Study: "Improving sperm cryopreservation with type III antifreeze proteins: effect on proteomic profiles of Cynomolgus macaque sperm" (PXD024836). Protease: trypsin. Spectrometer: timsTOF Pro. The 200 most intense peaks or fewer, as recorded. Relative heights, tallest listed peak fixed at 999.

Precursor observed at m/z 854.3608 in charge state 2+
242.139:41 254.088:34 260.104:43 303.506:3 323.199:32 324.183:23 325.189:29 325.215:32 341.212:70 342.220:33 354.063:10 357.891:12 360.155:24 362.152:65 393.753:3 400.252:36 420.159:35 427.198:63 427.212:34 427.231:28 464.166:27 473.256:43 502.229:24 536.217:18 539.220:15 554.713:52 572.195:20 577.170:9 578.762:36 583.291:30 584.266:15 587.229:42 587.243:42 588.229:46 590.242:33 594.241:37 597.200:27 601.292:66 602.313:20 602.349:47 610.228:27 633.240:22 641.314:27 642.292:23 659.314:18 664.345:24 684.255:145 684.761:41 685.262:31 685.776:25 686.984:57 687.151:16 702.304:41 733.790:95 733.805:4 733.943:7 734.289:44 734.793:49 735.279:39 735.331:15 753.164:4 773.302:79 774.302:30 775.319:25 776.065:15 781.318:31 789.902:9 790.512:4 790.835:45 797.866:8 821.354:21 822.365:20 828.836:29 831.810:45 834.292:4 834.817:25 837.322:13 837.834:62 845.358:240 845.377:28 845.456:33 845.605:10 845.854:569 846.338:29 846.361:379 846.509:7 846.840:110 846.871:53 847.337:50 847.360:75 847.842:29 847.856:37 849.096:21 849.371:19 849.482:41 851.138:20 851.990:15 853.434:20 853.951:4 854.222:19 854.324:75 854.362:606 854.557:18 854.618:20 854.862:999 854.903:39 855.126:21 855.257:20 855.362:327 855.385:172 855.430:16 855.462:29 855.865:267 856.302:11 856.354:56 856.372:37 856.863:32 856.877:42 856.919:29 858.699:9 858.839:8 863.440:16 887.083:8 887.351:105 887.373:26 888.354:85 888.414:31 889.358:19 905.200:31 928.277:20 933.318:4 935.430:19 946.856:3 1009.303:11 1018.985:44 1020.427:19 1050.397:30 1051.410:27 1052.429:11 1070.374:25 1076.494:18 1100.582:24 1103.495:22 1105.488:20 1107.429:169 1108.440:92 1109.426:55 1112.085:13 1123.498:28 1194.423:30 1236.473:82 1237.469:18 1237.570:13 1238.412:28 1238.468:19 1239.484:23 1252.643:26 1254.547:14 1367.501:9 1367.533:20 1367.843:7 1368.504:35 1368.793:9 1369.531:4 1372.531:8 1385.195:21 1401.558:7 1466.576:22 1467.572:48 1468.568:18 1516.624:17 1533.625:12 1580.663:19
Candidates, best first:
#1 QLVMEGYNWC[Carbamidomethyl]HDR (0.99)
PTMs: carbamidomethylation on C10; Formula: C73H106N22O22S2; Calculated monoisotopic mass: 1706.7293 Da; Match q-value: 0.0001; Peptide ends: one end was not made by the enzyme; Order not fixed by the main ion series: Q1-L2, H11-D12
Peak assignments: 854.862 is prec++ 13C; 854.362 is prec++; 845.854 is prec-NH3++; 846.361 is prec-NH3++ 13C; 845.358 is prec-H2O++; 1107.429 is y8; 684.255 is y10++; 887.351 is y6; 733.790 is y11++; 1108.440 is y8 13C; 888.354 is y6 13C; 1236.473 is y9; 773.302 is y5; 341.212 is b3; 601.292 is b5; 427.198 is y3; 734.793 is y11++ 13C2; 734.289 is y11++ 13C; 587.229 is y4; 684.761 is y10++ 13C; 323.199 is b3-H2O; 685.262 is y10++ 13C2; 781.318 is y12-H2O++; 583.291 is b5-H2O; 1050.397 is y7; 774.302 is y5 13C; 610.228 is y9-NH3++; 360.155 is int. VME; 324.183 is b3-NH3; 1103.495 is b9-H2O; 1466.576 is y11; 1367.533 is y10; 935.430 is b8; 889.358 is y6 13C2; 1238.468 is y9 13C2; 1237.469 is y9 13C; 584.266 is b5-NH3; 1533.625 is b12; 1401.558 is b11-NH3